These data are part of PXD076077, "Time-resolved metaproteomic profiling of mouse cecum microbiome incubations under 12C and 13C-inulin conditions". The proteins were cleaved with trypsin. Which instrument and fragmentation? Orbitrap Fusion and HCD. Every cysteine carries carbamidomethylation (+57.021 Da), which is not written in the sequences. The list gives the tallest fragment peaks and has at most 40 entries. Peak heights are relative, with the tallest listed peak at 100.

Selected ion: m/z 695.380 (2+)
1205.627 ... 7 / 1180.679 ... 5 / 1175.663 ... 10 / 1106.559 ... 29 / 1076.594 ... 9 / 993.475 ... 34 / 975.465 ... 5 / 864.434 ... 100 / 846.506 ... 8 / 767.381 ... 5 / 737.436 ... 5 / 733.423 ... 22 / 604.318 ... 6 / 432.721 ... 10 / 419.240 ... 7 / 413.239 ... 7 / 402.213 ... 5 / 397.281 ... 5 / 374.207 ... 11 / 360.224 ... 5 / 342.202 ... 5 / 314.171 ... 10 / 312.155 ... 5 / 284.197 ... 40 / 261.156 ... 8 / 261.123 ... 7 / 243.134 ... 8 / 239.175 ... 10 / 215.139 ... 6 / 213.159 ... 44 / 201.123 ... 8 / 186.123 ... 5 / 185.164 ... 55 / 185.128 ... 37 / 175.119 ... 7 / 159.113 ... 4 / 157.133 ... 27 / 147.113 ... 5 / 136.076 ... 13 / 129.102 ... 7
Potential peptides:
1. ALVIEPYANPFR [secure, 99%]
Mods: none | Calculated mass: 1388.7452 Da | Share of listed intensity explained: 76% | Bond coverage: 8 of 11 | Cleavage: one end was not made by the enzyme | Order not fixed by the main ion series: A1-L2, A8-N9, P10-F11
Assigned peaks: 864.43 [y7], 185.16 [int(LV-CO)], 213.16 [int(LV)], 284.20 [b3], 185.13 [b2], 993.48 [y8], 1106.56 [y9], 157.13 [a2], 136.08 [immonium Y], 432.72 [y7^2], 243.13 [int(IE)], 419.24 [y3], 261.12 [int(PY)], 175.12 [y1], 1205.63 [y10], 215.14 [int(IE-CO)], 604.32 [y5], 397.28 [b4], 402.21 [y3-NH3], 767.38 [y6], 975.47 [y8-H2O], 342.20 [int(VIE)]